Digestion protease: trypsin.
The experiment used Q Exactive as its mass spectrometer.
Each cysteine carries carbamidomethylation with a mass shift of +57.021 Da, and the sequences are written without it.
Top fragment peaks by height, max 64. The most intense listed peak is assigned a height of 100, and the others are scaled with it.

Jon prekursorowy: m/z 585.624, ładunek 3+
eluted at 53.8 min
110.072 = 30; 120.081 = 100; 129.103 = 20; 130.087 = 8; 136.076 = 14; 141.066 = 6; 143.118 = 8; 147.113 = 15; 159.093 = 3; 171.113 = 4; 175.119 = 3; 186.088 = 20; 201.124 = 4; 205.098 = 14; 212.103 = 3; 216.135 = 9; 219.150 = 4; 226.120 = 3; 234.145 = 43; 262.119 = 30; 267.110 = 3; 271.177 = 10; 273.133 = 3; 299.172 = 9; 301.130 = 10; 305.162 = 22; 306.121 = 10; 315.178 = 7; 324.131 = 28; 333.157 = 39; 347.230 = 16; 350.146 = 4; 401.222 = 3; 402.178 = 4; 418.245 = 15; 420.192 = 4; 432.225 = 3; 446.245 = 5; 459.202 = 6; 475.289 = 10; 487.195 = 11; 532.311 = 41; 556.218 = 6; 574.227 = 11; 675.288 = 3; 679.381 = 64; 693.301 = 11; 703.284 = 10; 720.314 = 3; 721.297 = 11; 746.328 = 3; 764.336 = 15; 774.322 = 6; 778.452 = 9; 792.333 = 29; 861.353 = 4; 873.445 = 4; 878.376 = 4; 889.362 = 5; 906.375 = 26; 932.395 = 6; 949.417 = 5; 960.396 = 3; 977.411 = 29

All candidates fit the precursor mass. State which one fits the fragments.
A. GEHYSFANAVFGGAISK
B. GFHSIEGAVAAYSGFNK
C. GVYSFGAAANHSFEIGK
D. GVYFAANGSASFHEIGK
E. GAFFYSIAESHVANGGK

A, namely GEHYSFANAVFGGAISK. Matched b and y ions per candidate: 14 for A, 2 for B, 1 for C, 1 for D and 1 for E.

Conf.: almost certain, 99%
Annotation: 110.07: immonium H, 120.08: immonium F, 129.10: y1-H2O, 130.09: y1-NH3, 136.08: immonium Y, 143.12: AV-CO internal, 147.11: y1, 171.11: AV internal, 186.09: AN internal, 201.12: y4-NH3++, 205.10: FG internal, 216.14: y2-H2O, 234.15: y2, 262.12: FGG internal, 267.11: EH internal, 273.13: HY-CO internal, 299.17: GGAI internal, 301.13: HY internal, 306.12: b3-H2O, 324.13: b3, 333.16: FAN internal, 347.23: y3, 420.19: SFAN internal, 432.23: NAVF internal, 459.20: a4, 475.29: y5, 487.20: b4, 532.31: y6, 556.22: b5-H2O, 574.23: b5, 679.38: y7, 693.30: a6, 703.28: b6-H2O, 721.30: b6, 764.34: a7, 774.32: b7-H2O, 778.45: y8, 792.33: b7, 878.38: a8, 906.38: b8, 949.42: a9, 960.40: b9-NH3, 977.41: b9